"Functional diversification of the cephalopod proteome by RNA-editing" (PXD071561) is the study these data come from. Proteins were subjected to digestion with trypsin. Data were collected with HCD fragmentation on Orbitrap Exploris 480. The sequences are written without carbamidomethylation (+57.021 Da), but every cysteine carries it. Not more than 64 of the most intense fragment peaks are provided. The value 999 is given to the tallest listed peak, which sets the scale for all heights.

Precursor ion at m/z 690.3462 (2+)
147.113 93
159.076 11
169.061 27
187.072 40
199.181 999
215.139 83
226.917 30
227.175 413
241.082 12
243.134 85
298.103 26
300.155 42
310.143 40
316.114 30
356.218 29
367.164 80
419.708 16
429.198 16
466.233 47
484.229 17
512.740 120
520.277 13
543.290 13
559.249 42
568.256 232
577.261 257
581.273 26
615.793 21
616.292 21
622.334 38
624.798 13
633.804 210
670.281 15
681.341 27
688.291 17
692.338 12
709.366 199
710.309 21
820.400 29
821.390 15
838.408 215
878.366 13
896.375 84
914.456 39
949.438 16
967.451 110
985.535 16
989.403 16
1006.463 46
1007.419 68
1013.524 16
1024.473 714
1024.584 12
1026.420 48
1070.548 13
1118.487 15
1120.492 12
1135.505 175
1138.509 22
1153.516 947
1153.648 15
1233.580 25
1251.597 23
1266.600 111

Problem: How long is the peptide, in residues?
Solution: Its length is 12 residues.

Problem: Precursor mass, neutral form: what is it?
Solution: 1378.678 Da = 2 × (m/z − 1.00728).

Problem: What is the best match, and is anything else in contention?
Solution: LLEGEESRVGM(diox)K, 0.90

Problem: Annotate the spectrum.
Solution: 147.11: y1; 310.14: y2; 367.16: y3; 466.23: y4; 622.33: y5; 709.37: y6; 838.41: y7; 419.71: y7²⁺; 967.45: y8; 484.23: y8²⁺; 1024.47: y9; 512.74: y9²⁺; 1153.52: y10; 577.26: y10²⁺; 1266.60: y11; 633.80: y11²⁺; 227.18: b2; 356.22: b3; 914.46: b8; 1013.52: b9; 1070.55: b10; 1233.58: b11; 692.34: y6-NH3; 820.40: y7-H2O; 821.39: y7-NH3; 949.44: y8-H2O; 1006.46: y9-H2O; 1135.51: y10-H2O; 568.26: y10-H2O²⁺; 624.80: y11-H2O²⁺; 199.18: a2; 985.54: a9; 681.34: p-H2O²⁺; 159.08: internal EG-CO; 169.06: internal EG-H2O; 187.07: internal EG; 215.14: internal LE-CO; 243.13: internal LE; 298.10: internal EGE-H2O; 300.16: internal LEG; 316.11: internal EGE; 429.20: internal LEGE

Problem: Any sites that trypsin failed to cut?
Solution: Missed cleavage count: 1; located after R8.

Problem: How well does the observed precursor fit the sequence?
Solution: Against the calculated m/z of 690.3454, the error is +1.2 ppm.

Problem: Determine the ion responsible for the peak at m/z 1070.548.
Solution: Identity of m/z 1070.548: b10 - the first 10 residues (LLEGEESRVG), charge 1+.